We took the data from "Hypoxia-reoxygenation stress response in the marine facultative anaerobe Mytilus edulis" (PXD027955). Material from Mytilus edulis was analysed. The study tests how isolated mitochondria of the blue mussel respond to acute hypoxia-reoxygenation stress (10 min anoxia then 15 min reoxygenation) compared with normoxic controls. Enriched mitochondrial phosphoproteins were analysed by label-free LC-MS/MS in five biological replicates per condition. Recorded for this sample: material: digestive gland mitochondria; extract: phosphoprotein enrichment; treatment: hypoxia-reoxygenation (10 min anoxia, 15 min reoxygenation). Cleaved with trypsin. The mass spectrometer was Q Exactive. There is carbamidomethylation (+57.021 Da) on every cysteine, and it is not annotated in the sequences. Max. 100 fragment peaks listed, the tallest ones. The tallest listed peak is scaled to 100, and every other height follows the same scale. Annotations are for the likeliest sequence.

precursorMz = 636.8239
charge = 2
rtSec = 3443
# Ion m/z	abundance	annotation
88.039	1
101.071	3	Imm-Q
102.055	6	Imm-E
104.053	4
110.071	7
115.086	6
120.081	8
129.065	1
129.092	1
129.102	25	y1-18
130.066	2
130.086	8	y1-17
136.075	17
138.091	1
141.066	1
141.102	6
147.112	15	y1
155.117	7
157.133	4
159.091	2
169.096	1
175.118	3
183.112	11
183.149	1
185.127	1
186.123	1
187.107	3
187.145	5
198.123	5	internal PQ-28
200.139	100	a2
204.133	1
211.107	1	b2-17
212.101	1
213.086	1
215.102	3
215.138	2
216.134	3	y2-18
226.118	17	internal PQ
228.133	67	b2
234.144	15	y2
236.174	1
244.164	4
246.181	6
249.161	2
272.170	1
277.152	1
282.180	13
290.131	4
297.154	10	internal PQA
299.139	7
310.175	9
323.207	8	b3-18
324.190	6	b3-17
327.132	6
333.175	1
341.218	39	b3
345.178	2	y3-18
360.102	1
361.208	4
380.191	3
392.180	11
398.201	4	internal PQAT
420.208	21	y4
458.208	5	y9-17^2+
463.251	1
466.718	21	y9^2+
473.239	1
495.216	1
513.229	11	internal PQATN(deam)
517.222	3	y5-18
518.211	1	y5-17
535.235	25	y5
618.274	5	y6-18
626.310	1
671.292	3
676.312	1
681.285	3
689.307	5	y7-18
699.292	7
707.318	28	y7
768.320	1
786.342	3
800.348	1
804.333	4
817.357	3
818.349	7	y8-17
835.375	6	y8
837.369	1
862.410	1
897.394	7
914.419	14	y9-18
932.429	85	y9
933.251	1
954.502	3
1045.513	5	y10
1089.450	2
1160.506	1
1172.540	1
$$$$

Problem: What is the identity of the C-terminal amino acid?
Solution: Lysine (K).

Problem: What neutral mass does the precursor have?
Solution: The calculation (m/z − 1.00728) × 2 returns 1271.633 Da.

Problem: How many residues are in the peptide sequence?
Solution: Residue count: 12.

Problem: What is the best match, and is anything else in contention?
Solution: NLIPQATN(deam)GESK
Certainty: 99%

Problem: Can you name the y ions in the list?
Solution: y1, y2, y4, y5, y7, y8, y9 and y10.

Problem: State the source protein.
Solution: 14-3-3 protein epsilon (MEDL_53474, A0A8S3UF93), residues 107 to 118.